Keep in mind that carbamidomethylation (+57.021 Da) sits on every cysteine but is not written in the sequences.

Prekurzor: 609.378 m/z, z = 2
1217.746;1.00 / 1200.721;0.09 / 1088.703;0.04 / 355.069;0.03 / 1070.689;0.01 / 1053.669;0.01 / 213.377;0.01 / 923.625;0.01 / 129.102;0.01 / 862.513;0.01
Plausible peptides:
  AKRLIGRKFE (confidence 90%)
Molecular formula: C55H96N18O13; Calculated mass: 1216.7404 Da; Matched intensity: 86%; Cleavages seen: 3 of 9; Protein: Heat shock-related 70 kDa protein 2 (HSPA2, P54652); Location: 71-80; Protein's organism: Homo sapiens; Observed mass: 1216.741 Da
Assigned peaks:
1217.746;1.00 "p" / 1200.721;0.09 "unknown" / 1088.703;0.04 "unknown" / 355.069;0.03 "unknown" / 1070.689;0.01 "b9" / 1053.669;0.01 "b9-17" / 213.377;0.01 "unknown" / 923.625;0.01 "b8" / 129.102;0.01 "unknown" / 862.513;0.01 "y7"

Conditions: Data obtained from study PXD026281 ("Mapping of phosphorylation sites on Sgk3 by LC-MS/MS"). Sample species: Homo sapiens. The study maps phosphorylation sites on recombinant human Sgk3 kinase purified from two expression hosts, insect Sf9 cells and human HEK 293T cells, to check stimulation loop, turn motif and hydrophobic motif phosphorylation. Each purified protein was digested with GluC and analysed by LC-MS/MS. The sample: strain: Sf9 insect cells (expression host); material: purified recombinant Sgk3 protein; extract: GluC digest. The digestion used Glu-C. The instrument was Q Exactive. These are deconvoluted peaks, so an ion of higher charge, the precursor included, can appear at its 1+ m/z.